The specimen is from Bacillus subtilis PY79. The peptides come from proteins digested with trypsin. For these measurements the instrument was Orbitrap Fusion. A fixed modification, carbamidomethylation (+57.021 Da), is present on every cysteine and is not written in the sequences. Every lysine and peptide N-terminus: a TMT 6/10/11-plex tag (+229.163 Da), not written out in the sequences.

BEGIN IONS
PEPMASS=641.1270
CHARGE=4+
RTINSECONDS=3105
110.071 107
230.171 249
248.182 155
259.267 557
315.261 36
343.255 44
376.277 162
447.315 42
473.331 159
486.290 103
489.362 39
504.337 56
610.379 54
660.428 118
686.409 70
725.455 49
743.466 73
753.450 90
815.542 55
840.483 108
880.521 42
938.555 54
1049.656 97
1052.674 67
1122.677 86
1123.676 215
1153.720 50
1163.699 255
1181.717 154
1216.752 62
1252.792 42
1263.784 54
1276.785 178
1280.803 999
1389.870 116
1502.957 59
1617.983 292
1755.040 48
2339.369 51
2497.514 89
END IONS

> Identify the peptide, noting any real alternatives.
1) DIKPHNILIDHM(+15.99)GNIK - firm, 99%

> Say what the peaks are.
110.07 [imm H] | 230.17 [whole tag] | 376.28 [y1] | 489.36 [y2] | 660.43 [y4] | 743.47 [b9-NH3^2] | 815.54 [b3] | 880.52 [y6-CH4SO] | 1049.66 [b5] | 1163.70 [b6] | 1276.79 [b7] | 1389.87 [b8] | 1502.96 [b9] | 1617.98 [b10] | 1755.04 [b11]